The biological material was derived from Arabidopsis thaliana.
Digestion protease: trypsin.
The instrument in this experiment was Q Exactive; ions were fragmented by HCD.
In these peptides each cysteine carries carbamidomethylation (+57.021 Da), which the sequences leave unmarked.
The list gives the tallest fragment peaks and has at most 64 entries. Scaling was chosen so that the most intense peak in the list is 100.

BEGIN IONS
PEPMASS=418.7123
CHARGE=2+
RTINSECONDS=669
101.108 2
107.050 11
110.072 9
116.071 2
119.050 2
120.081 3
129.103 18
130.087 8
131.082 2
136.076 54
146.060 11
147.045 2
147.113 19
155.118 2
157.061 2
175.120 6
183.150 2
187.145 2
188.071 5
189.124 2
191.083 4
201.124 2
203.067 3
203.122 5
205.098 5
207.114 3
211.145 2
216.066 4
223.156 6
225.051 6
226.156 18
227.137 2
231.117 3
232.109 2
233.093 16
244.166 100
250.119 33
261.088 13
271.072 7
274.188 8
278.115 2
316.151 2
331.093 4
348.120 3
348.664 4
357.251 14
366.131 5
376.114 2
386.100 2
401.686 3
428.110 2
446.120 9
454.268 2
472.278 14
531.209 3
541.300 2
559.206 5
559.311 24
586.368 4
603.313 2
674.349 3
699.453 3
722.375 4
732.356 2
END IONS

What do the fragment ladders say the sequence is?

The precursor, m/z 418.7123 with charge state 2+, has neutral mass 835.410 Da.

With water plus a proton (19.018) as the starting point, the y ladder from the C-terminus reads:
y1 147.113: +128.095 = K
y2 244.166: +97.053 = P
y3 357.251: +113.085 = L/I
y4 472.278: +115.027 = D
y5 559.311: +87.033 = S
y6 722.375: +163.064 = Y
MH+ minus the last y ion: 114.04 = N

Spectrum assigned to NYSDLPK (calc. 835.408 Da). The ladders do not distinguish L from I.

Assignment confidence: very high, 99%
Fragment assignments: 101.108 imm. K, 129.103 y1-18, 130.087 y1-17, 136.076 imm. Y, 147.113 y1, 183.150 LP-28 internal, 203.067 SD internal, 211.145 LP internal, 226.156 y2-18, 227.137 y2-17, 244.166 y2, 250.119 a2, 261.088 b2-17, 278.115 b2, 316.151 SDL internal, 348.120 b3-17, 357.251 y3, 366.131 YSD internal, 454.268 y4-18, 472.278 y4, 541.300 y5-18, 559.311 y5, 722.375 y6